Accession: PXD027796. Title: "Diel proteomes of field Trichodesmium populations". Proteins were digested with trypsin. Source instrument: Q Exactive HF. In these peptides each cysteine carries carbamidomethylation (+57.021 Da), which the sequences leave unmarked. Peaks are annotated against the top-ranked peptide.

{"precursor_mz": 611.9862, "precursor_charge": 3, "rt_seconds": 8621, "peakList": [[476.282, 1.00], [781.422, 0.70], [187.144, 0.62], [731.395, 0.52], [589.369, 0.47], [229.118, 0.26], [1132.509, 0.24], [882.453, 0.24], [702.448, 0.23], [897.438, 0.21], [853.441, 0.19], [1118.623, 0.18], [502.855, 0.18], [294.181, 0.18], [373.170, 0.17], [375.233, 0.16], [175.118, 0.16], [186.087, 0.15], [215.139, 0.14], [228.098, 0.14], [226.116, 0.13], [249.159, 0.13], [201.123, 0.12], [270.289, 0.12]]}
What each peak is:
- y1, 175.118
- y3, 375.233
- y4, 476.282
- y5, 589.369
- y6, 702.448
- y10, 1118.623
- y14²⁺, 781.422
- y16²⁺, 853.441
- b3, 186.087
- b12, 1132.509
- int(IT-CO), 187.144
- int(SI), 201.123
- int(IT), 215.139
- int(DI), 229.118
Match: AGGSTGERPFGDIITSIR
Match probability: 99%
Modifications: none
Formula: C78H128N24O27
Matched intensity: 70%
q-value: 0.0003
Measured neutral mass: 1832.937 Da
Order taken from the database: A1-G2, T5-R8, P9-D12, S16-I17